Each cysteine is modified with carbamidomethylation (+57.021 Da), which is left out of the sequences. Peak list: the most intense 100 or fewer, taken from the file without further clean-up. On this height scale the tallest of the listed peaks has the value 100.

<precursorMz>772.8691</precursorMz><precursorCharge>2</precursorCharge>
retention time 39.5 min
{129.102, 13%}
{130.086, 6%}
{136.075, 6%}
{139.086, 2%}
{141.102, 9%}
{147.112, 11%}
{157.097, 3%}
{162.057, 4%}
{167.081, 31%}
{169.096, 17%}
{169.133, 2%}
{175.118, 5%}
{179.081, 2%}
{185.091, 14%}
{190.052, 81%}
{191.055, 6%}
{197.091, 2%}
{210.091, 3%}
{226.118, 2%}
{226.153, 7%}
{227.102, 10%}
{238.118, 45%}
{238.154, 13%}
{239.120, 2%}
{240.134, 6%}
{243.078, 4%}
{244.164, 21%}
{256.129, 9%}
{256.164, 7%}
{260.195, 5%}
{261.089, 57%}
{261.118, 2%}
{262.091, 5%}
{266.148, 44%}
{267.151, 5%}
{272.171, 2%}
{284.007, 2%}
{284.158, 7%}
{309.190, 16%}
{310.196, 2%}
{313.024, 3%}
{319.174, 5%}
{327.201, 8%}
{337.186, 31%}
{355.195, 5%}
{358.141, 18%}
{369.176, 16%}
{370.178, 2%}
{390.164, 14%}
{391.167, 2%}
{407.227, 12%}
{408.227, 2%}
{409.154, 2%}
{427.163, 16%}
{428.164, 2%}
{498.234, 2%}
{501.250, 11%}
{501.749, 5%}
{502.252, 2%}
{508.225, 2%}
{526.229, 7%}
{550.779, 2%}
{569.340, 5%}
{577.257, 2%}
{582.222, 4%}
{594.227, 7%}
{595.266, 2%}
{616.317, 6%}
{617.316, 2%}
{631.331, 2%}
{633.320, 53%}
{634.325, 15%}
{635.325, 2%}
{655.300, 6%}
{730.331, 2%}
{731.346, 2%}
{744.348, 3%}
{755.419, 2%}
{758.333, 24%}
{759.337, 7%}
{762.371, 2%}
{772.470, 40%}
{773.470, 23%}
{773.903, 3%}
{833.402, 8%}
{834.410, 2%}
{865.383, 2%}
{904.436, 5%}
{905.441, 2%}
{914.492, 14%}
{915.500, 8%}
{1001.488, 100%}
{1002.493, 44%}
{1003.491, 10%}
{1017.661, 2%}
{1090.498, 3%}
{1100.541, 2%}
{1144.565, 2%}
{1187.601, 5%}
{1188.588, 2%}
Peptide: [+42.0106]-M[+15.9949]APSVPAAEPEYPK (0.99)
Formula: C69H105N15O23S; Calculated monoisotopic mass: 1543.7228 Da; Precursor error: +0.5 ppm; Protein's organism: Homo sapiens; Measured neutral mass: 1543.724 Da; Order not fixed by the main ion series: A8-E9, P10-E11
Ions assigned: 129.102 (y1-H2O), 130.086 (y1-NH3), 136.075 (immonium Y), 141.102 (int AP-CO), 147.112 (y1), 157.097 (int PS-CO), 162.057 (a1), 167.081 (int PS-H2O), 169.096 (int AP), 185.091 (int PS), 190.052 (b1), 191.055 (b1 iso1), 197.091 (b2-CH4SO), 226.153 (y2-H2O), 227.102 (int EP), 238.118 (int APS-H2O), 239.120 (int APS-H2O iso1), 240.134 (int PAA), 243.078 (b2-H2O), 244.164 (y2), 256.129 (int APS), 261.089 (b2), 262.091 (b2 iso1), 266.148 (int PSV-H2O), 267.151 (int PSV-H2O iso1), 284.158 (int PSV), 355.195 (int APSV), 358.141 (b3), 369.176 (int PAAE), 370.178 (int PAAE iso1), 390.164 (int PEY), 391.167 (int PEY iso1), 407.227 (y3), 408.227 (y3 iso1), 427.163 (b4-H2O), 428.164 (b4-H2O iso1), 501.250 (y9^2), 501.749 (y9^2 iso1), 502.252 (y9^2 iso2), 526.229 (b5-H2O), 550.779 (y10^2), 595.266 (int PAAEPE), 633.320 (y5), 634.325 (y5 iso1), 635.325 (y5 iso2), 744.348 (y6-H2O), 833.402 (y7), 834.410 (y7 iso1), 904.436 (y8), 905.441 (y8 iso1), 1001.488 (y9), 1002.493 (y9 iso1), 1003.491 (y9 iso2)

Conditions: Species of origin: Homo sapiens. Digestion protease: trypsin. Method used for fragmentation: HCD.